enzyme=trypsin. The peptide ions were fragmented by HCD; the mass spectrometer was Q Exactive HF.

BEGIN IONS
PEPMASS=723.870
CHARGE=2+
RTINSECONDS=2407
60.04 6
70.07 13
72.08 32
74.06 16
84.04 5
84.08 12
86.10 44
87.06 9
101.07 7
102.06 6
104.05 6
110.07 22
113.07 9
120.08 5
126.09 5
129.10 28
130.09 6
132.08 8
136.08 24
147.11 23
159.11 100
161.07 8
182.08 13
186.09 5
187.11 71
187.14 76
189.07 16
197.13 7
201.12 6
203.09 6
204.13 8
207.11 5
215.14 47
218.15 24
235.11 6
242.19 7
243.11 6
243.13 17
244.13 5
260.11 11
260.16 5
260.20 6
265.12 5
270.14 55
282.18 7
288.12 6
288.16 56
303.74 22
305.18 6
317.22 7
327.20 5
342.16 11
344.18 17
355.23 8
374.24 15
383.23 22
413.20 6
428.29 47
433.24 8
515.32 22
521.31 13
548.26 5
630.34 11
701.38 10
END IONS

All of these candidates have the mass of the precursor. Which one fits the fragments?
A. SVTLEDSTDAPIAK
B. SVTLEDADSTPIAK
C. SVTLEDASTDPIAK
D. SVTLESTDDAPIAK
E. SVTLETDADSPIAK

SVTLETDADSPIAK (E).

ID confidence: very high
Interpreted peaks: [(60.04, "a1"), (70.07, "imm. P"), (72.08, "imm. V"), (74.06, "imm. T"), (84.04, "imm. E-H2O"), (84.08, "imm. K-NH3"), (86.10, "imm. L/I"), (102.06, "imm. E"), (129.10, "y1-H2O"), (130.09, "y1-NH3"), (147.11, "y1"), (159.11, "a2"), (187.11, "b2"), (187.14, "int TL-CO"), (197.13, "int TL-H2O"), (201.12, "y2-NH3"), (215.14, "int TL"), (218.15, "y2"), (243.13, "int LE"), (260.16, "a3"), (270.14, "b3-H2O"), (282.18, "int PIA"), (288.16, "b3"), (344.18, "int TLE"), (383.23, "b4-H2O"), (413.20, "int DSPI"), (428.29, "y4"), (515.32, "y5"), (630.34, "y6"), (701.38, "y7")]